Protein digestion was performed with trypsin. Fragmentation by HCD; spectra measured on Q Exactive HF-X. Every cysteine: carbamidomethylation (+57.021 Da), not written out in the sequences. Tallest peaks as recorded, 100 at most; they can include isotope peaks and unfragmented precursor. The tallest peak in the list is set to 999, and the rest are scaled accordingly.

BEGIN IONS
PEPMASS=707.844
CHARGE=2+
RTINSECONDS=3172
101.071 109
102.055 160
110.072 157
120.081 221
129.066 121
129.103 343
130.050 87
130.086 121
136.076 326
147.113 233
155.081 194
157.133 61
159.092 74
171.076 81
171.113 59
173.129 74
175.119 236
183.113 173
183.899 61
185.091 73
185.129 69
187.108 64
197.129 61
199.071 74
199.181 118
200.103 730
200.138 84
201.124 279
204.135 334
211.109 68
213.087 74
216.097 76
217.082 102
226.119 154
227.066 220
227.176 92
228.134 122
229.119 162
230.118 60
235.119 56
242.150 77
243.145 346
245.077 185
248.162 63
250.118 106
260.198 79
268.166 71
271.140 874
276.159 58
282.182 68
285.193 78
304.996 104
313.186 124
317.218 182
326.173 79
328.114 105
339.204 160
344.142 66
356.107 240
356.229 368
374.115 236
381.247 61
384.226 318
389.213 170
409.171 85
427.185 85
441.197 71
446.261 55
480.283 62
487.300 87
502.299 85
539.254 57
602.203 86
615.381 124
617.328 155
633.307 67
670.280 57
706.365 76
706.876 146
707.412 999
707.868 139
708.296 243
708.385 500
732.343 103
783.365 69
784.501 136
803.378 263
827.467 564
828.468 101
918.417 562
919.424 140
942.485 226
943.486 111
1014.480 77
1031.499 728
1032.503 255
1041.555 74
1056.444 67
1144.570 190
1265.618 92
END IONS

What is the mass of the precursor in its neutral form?
Applying (m/z − 1.00728) × 2 yields 1413.673 Da.

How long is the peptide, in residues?
The peptide has 13 residues.

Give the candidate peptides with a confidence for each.
EDEVDPDLINAGK (90%)

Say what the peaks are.
- 147.113: y1
- 204.135: y2
- 389.213: y4
- 502.299: y5
- 615.381: y6
- 827.467: y8
- 942.485: y9
- 1041.555: y10
- 245.077: b2
- 374.115: b3
- 129.103: y1-H2O
- 130.086: y1-NH3
- 187.108: y2-NH3
- 227.066: b2-H2O
- 356.107: b3-H2O
- 102.055: a1
- 217.082: a2
- 326.173: internal PDL
- 328.114: internal DPD
- 344.142: internal DEV
- 427.185: internal VDPD
- 441.197: internal EVDP
- 828.468: y8 isotope
- 943.486: y9 isotope
Further peaks fit a co-eluting peptide: AGAAILDADGNEIGK [z=2] - b2 129.066, b3 200.103, b4 271.140, y3 317.218, b5 384.226, y4 446.261, y6 617.328, y9 918.417, y10 1031.499